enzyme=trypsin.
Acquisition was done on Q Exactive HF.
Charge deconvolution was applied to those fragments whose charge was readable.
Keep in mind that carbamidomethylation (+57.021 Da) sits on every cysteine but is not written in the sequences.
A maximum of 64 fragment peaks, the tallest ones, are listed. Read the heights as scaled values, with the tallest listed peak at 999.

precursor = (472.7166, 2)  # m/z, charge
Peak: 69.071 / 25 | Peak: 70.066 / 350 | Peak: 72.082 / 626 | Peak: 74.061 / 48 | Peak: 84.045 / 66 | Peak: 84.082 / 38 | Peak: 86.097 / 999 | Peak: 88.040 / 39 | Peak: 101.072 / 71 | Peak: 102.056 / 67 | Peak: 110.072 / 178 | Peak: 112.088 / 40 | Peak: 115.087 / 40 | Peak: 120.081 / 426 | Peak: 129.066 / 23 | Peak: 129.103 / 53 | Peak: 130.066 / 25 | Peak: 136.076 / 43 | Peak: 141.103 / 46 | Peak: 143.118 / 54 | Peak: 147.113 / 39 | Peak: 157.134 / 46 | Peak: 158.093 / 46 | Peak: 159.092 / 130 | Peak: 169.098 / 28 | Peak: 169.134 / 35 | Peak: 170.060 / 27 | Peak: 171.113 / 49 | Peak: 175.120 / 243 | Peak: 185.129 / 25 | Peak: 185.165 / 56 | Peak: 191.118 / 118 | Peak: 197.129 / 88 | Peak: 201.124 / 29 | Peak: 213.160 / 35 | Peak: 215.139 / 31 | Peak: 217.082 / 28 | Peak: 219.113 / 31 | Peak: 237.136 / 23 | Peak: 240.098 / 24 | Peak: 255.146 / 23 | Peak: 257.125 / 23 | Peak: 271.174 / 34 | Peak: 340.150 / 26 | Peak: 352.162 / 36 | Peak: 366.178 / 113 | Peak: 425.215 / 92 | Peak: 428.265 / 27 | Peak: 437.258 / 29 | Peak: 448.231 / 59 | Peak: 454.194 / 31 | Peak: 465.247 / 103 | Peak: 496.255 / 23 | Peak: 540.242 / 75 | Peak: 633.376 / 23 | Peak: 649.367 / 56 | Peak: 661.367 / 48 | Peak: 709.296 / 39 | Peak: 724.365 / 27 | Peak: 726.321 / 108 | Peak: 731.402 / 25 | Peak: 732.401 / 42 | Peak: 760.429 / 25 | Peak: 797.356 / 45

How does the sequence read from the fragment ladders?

Precursor: m/z 472.7166; charge: 2+; neutral mass: 943.419 Da.

y ladder (C-terminus first), start = water + proton (19.018):
y1 175.120: +156.102 = R
y3 425.215: +250.095 = a gap that fits S + Y (order open)
y4 540.242: +115.027 = D
y5 726.321: +186.079 = W
y6 797.356: +71.035 = A
From the final y ion to the full peptide (MH+): 147.07 = F

The steps fix FAWD[250.095 Da]R, where a mass stands for residues that they leave open.

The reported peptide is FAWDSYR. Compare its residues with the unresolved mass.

250.095 Da is SY, whose residues add up to 250.095.
Peptide mass: 943.419 Da (calculated).

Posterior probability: 0.99
Peak identities: y1 +R at 175.120 | y3 +SY at 425.215 | y4 +D at 540.242 | y5 +W at 726.321 | y6 +A at 797.356 | b2 +FA at 219.113 | y1-NH3 at 158.093 | y5-NH3 at 709.296 | a2 at 191.118 | imm(D) at 88.040 | imm(R-NH3) at 112.088 | imm(F) at 120.081 | imm(Y) at 136.076 | imm(W) at 159.092